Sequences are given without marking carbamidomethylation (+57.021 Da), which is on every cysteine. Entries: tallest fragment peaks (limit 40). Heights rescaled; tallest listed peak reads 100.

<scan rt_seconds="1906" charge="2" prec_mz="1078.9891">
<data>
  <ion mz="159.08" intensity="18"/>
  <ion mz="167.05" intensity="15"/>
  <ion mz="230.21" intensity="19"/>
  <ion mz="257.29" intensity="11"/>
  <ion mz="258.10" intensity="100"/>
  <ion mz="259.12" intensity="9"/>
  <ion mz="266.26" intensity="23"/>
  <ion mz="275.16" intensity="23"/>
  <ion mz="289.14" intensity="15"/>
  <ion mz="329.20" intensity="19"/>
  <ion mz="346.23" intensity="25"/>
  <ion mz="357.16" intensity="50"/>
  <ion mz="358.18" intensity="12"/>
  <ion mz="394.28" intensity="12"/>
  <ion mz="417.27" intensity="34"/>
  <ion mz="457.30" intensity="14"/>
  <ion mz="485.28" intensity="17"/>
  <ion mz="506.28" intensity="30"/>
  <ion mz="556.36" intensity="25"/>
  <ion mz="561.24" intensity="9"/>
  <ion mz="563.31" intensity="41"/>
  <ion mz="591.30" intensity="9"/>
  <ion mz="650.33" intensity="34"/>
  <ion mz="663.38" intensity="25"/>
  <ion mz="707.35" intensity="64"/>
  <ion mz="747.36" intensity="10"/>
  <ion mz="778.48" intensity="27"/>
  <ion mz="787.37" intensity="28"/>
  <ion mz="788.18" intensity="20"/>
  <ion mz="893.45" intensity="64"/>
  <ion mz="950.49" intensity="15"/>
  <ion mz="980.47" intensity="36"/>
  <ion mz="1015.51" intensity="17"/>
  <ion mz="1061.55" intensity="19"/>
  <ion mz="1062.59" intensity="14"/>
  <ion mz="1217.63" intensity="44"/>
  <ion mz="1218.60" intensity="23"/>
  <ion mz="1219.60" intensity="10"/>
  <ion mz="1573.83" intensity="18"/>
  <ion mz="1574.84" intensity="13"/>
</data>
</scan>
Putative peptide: AGVPCVPGSDGPLGDDMDKNR - probable
PTMs: only the fixed ones | Precursor mass error: +0.5 ppm | Matched intensity: 36% | Measured neutral mass: 2155.964 Da
Labelled peaks:
893.45 → y7
1217.63 → y11
417.27 → y3
787.37 → y15++
778.48 → y6
556.36 → a6
663.38 → y5 or b7-H2O
1218.60 → y11 13C
1573.83 → y15
485.28 → b5
289.14 → y2
950.49 → y8
457.30 → a5
1574.84 → y15 13C

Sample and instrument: Derived from Escherichia coli. Overnight Mueller-Hinton II broth cultures pelleted; lysis in deoxycholate buffer with heat and sonication, reduction, alkylation, acetone precipitation, trypsin digestion; nano-LC C18 90-min gradient, Orbitrap Fusion Lumos DDA, HCD with ion trap MS/MS. Recorded for this sample: material: cell pellet; medium: Mueller-Hinton II broth; time: overnight culture. The digest was prepared with trypsin. MS instrument: Orbitrap Fusion Lumos | fragmentation: HCD. Fragments were measured at unit resolution, so match them within 0.5 m/z.